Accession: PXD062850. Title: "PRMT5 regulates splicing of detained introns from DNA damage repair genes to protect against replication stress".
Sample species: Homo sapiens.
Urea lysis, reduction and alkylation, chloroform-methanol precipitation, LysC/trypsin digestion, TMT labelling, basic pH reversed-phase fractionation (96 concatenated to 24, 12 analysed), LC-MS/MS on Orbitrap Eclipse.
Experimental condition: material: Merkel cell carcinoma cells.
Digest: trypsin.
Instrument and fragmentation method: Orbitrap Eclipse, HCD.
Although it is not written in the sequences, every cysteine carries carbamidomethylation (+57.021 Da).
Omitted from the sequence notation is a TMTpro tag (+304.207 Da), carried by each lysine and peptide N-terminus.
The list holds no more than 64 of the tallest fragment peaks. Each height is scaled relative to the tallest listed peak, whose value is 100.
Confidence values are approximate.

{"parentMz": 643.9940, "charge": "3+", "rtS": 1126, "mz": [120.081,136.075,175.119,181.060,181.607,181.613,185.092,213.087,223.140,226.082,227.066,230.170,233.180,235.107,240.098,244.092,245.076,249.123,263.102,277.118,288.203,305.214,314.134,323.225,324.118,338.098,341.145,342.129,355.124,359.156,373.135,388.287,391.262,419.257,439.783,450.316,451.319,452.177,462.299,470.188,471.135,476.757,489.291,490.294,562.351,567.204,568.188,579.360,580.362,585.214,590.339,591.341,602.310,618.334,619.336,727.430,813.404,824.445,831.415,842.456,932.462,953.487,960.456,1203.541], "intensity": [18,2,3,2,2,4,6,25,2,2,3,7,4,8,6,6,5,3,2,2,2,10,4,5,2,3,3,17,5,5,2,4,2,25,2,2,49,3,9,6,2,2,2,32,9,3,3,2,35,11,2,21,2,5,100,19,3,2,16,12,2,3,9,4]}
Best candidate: NAEPDEQDFEK (99%)
Mods: only the fixed ones
Monoisotopic mass: 1928.9613 Da
Share of listed intensity explained: 85%
Bond coverage: 9 of 10
From protein: Elongin-A (ELOA, Q14241)
Protein positions: 81-91
Ion assignments: 120.08: immonium F; 185.09: internal PD-CO; 213.09: internal PD; 227.07: internal DE-H2O; 235.11: internal DF-CO; 244.09: internal QD; 245.08: internal DE; 249.12: internal FE-CO; 263.10: internal DF; 277.12: internal FE; 305.21: intact tag; 324.12: internal EPD-H2O; 342.13: internal EPD; 355.12: internal DEQ-H2O; 373.14: internal DEQ; 391.26: a1; 419.26: b1; 451.32: y1; 462.30: a2; 470.19: internal PDEQ; 476.76: y5-H2O²⁺; 490.29: b2; 562.35: y2-H2O; 580.36: y2; 585.21: internal PDEQD; 591.34: a3; 602.31: b3-NH3; 619.34: b3; 727.43: y3; 813.40: b5-H2O; 824.45: y4-H2O; 831.42: b5; 842.46: y4; 932.46: a6; 953.49: y5-NH3; 960.46: b6; 1203.54: b8